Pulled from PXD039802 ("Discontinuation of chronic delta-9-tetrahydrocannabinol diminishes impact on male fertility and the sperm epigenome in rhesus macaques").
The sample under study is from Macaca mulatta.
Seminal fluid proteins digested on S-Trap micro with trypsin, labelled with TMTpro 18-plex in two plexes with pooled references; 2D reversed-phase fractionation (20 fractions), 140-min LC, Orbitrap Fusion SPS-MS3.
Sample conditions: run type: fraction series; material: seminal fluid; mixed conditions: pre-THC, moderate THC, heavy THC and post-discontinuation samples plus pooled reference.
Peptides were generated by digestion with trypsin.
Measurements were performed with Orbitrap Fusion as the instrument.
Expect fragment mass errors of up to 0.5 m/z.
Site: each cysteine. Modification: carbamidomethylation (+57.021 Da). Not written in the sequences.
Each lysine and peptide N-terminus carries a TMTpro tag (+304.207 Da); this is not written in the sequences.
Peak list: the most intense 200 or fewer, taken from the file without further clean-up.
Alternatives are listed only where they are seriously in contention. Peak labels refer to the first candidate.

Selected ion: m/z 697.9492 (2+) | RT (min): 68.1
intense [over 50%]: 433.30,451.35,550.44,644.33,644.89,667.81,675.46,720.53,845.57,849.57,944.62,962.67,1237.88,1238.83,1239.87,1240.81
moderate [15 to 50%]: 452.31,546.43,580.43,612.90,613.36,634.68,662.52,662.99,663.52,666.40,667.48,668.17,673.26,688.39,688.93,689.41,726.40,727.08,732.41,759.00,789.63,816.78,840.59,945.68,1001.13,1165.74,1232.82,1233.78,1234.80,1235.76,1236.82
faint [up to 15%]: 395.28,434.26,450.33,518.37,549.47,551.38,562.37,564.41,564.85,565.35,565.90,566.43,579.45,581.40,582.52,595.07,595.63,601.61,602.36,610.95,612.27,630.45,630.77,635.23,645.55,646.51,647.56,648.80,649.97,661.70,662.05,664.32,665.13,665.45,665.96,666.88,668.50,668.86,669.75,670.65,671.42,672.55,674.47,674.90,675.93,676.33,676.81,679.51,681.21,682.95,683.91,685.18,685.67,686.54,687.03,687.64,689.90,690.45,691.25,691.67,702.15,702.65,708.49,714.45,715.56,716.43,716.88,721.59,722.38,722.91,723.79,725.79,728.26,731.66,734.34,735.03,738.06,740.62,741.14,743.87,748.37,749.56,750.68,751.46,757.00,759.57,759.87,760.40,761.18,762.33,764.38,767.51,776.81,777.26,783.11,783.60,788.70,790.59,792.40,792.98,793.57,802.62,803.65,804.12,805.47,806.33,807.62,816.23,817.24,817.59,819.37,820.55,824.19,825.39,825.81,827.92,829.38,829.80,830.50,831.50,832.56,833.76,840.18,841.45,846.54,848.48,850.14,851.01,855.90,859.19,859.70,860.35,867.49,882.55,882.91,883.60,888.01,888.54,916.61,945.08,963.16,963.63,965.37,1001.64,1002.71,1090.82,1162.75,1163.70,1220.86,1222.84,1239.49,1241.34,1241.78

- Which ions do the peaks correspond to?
  451.35 y_1
550.44 y_2
663.52 y_3
720.53 y_4
849.57 y_5
962.67 y_6
433.30 b_1
546.43 b_2
675.46 b_3
732.41 b_4
845.57 b_5
944.62 b_6
714.45 b_4-H2O
518.37 a_2
688.93 precursor-H2O^2
452.31 y_1 13C
551.38 y_2 13C
664.32 y_3 13C
721.59 y_4 13C
846.54 b_5 13C

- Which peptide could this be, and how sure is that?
  1. QIEGLVK - 98%

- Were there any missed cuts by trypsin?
  Zero missed sites.

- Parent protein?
  Endoplasmic reticulum lectin (EGK_03851, G7N7H1), residues 579 to 585 (not unique: other genes encoding it, 1).

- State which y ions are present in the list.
  y1, y2, y3, y4, y5 and y6.

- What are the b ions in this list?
  b1, b2, b3, b4, b5 and b6.